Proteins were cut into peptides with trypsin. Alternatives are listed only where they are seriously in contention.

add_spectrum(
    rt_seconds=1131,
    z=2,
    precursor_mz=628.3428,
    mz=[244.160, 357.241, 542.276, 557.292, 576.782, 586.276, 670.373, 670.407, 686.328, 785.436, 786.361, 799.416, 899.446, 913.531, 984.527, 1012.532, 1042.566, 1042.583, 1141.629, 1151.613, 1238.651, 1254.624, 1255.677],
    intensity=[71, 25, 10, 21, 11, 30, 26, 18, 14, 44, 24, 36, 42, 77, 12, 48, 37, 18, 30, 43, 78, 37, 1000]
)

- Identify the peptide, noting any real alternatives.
  - NVEKDAELLPK (99%)

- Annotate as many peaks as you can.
  1255.677: precursor+ | 913.531: y8+ | 1012.532: b9+ | 785.436: y7+ | 899.446: b8+ | 586.276: b5+ | 1141.629: y10+ | 786.361: b7+ | 1042.583: y9+ | 670.407: y6+ | 984.527: a9+

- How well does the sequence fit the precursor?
  The calculated m/z is 628.3483, so the error is -8.7 ppm.

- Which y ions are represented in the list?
  y6, y7, y8, y9 and y10.

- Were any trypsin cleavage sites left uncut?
  It contains 1, located after K4.

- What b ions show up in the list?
  b5, b7, b8 and b9.